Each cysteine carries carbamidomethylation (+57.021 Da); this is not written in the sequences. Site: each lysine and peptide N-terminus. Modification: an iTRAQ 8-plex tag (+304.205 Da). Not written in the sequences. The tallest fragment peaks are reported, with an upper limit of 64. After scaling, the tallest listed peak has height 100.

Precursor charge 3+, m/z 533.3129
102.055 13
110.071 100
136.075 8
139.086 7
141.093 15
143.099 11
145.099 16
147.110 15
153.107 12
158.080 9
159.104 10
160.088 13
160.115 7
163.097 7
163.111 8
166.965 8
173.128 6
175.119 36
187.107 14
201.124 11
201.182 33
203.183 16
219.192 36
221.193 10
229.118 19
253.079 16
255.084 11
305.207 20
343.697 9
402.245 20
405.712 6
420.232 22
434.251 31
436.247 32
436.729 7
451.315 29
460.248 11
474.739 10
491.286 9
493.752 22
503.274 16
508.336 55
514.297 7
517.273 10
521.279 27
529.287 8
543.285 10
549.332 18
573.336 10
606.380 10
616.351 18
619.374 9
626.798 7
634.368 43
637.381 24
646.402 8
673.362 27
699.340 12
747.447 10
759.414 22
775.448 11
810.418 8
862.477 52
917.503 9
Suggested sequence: ESIIDVEGK (high, 99%)
Modified residues: only the fixed ones | Chemical formula: C56[13C]14H120N16[15N]2O23 | Mass error: -1.0 ppm | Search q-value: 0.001 | Protein's organism: Penaeus vannamei | Order taken from the database: none
Peak labels:
102.055 13 E immonium
110.071 100 ?
136.075 8 ?
139.086 7 ?
141.093 15 ?
143.099 11 ?
145.099 16 ?
147.110 15 ?
153.107 12 ?
158.080 9 ?
159.104 10 ?
160.088 13 ?
160.115 7 ?
163.097 7 ?
163.111 8 ?
166.965 8 ?
173.128 6 ?
175.119 36 ?
187.107 14 ?
201.124 11 ?
201.182 33 ?
203.183 16 ?
219.192 36 ?
221.193 10 ?
229.118 19 ?
253.079 16 ?
255.084 11 ?
305.207 20 ?
343.697 9 ?
402.245 20 ?
405.712 6 ?
420.232 22 ?
434.251 31 b1
436.247 32 ?
436.729 7 ?
451.315 29 y1
460.248 11 ?
474.739 10 ?
491.286 9 ?
493.752 22 ?
503.274 16 b2-H2O
508.336 55 y2
514.297 7 ?
517.273 10 ?
521.279 27 b2
529.287 8 ?
543.285 10 ?
549.332 18 ?
573.336 10 ?
606.380 10 a3
616.351 18 b3-H2O
619.374 9 y3-H2O
626.798 7 ?
634.368 43 b3
637.381 24 y3
646.402 8 ?
673.362 27 ?
699.340 12 ?
747.447 10 b4
759.414 22 ?
775.448 11 ?
810.418 8 ?
862.477 52 b5
917.503 9 ?

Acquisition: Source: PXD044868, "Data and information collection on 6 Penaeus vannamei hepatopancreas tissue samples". The sample was obtained from Penaeus vannamei. Sample conditions: material: hepatopancreas; treatment: white spot syndrome virus infection; time: 12 h post infection. The proteins were cleaved with trypsin. Mass spectrometer used: Q Exactive HF.